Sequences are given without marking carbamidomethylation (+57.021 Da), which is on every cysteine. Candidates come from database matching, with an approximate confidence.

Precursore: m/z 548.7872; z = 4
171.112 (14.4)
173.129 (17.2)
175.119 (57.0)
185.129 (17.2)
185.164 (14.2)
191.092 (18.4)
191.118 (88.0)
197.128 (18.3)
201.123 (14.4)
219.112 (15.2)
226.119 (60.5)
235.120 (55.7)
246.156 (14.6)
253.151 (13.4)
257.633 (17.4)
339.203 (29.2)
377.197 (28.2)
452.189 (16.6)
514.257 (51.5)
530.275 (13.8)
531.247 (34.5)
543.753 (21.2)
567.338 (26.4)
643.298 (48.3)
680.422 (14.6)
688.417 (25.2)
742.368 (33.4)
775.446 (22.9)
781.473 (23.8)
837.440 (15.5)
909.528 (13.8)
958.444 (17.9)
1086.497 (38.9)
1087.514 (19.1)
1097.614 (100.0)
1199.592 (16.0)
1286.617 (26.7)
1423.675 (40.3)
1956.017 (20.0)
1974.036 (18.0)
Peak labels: {"y1": 175.119, "y2": 246.156, "y3": 377.197, "y4": 514.257, "y4++": 257.633, "y5": 643.298, "y6": 742.368, "y8": 958.444, "y10": 1086.497, "y10++": 543.753, "y11": 1199.592, "y12": 1286.617, "y13": 1423.675, "y18": 1974.036, "b2": 219.112, "y18-H2O": 1956.017, "a2": 191.118, "int. LG": 171.112, "int. SL-CO": 173.129, "int. SL": 201.123, "int. PQ": 226.119, "int. PQL": 339.203, "int. PQLVIH": 688.417}
Peptide call: AFPQLVIHSLGASEVEHMAR, probability 99%
Mods: none
Elemental formula: C97H154N28O28S
Calculated mass: 2191.1208 Da
Precursor error: -0.5 ppm
Bonds covered: 12 of 19
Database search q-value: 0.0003
Taxon: Streptomyces rimosus
Order taken from the database: A1-F2, P3-I7, G11-A12, S13-E14

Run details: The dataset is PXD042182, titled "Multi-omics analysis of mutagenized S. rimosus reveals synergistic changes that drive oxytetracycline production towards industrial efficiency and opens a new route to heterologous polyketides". The sample was obtained from Streptomyces rimosus subsp. rimosus. Sample details: material: cells. Digestion protease: trypsin. Measurements were performed with Q Exactive HF as the instrument. The peak lists were processed by MaxQuant, which moves fragments of known charge to their 1+ m/z.